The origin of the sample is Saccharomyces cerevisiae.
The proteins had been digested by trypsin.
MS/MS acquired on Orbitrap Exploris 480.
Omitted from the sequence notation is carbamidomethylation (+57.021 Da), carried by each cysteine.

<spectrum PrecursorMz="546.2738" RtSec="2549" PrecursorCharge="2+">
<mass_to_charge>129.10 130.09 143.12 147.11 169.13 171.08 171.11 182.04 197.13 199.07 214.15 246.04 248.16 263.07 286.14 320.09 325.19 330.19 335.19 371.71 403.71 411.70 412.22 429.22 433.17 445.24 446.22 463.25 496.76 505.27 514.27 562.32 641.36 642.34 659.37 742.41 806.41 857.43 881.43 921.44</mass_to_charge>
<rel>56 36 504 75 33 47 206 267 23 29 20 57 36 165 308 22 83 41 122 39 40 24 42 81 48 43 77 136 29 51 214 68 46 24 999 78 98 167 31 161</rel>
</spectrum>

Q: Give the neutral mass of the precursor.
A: Using (m/z − 1.00728) × 2, the mass is 1090.533 Da.

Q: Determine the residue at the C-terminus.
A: Lysine, i.e. K.

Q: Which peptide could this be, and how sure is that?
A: GLDM[Oxidation]PVQSTK
ID confidence: very high, 99%

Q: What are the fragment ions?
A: 129.10 = y1-H2O, 130.09 = y1-NH3, 143.12 = a2, 147.11 = y1, 169.13 = int PV-CO, 171.11 = b2, 197.13 = int PV, 248.16 = y2, 263.07 = int DM[Oxidation], 286.14 = b3, 325.19 = int PVQ, 330.19 = y6^2, 335.19 = y3, 371.71 = y7-CH4SO^2, 403.71 = y7^2, 412.22 = int PVQS, 433.17 = b4, 445.24 = y4-H2O, 446.22 = y4-NH3, 463.25 = y4, 514.27 = parent-CH4SO^2, 562.32 = y5, 641.36 = y6-H2O, 642.34 = y6-NH3, 659.37 = y6, 742.41 = y7-CH4SO, 806.41 = y7, 857.43 = y8-CH4SO, 881.43 = b9-CH4SO, 921.44 = y8

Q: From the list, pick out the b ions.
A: b2, b3 and b4.

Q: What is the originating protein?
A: Large ribosomal subunit protein mL58 (MRPL20, P22354), residues 84 to 93.

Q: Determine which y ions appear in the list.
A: y1, y2, y3, y4, y5, y6, y7 and y8.

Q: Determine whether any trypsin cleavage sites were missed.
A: Missed sites: 0.